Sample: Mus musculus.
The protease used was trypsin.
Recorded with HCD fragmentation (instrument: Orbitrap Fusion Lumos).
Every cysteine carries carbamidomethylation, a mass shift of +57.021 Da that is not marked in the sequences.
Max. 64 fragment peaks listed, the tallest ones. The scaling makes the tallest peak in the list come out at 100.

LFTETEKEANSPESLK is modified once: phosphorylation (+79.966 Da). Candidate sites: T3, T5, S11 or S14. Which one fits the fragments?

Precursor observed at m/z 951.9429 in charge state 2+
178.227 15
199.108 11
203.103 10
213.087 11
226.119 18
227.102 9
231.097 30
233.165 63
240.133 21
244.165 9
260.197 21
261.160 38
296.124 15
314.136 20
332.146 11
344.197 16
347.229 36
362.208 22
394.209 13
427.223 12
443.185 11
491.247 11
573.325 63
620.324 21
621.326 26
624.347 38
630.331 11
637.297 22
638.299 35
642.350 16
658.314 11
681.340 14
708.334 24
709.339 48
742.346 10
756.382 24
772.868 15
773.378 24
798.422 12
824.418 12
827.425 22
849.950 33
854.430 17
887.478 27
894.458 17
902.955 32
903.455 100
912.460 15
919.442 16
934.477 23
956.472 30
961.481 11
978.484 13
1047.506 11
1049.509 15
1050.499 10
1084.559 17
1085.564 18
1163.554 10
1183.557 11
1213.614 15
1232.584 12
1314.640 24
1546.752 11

y_3 at 347.229 and y_5 at 573.325 can be matched with the modification on S11, but not with it on S14. S11 fits b_8 at 978.484, b_9 at 1049.509 and b_10 at 1163.554; the alternative, T5, fails to. b_3 at 362.208, b_8 at 978.484 and b_9 at 1049.509 can be matched with the modification on S11, but not with it on T3. The modification is placed on S11, which gives LFTETEKEANS(+79.97)PESLK.

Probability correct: 99%
Identified fragments:
573.325 → y_5
233.165 → a_2
261.160 → b_2
347.229 → y_3
902.955 → precursor-H3PO4²⁺
956.472 → y_9-H3PO4
1314.640 → y_12-H3PO4
756.382 → y_7-H3PO4
827.425 → y_8-H3PO4
362.208 → b_3
260.197 → y_2
314.136 → int PES
1085.564 → y_10-H3PO4 isotope
1084.559 → y_10-H3PO4
642.350 → y_6-H3PO4
344.197 → b_3-H2O
772.868 → y_14-H3PO4²⁺
1213.614 → y_11-H3PO4
1049.509 → b_9
296.124 → int PES-H2O
978.484 → b_8
1232.584 → b_11-H3PO4
491.247 → b_4
332.146 → int TET
1163.554 → b_10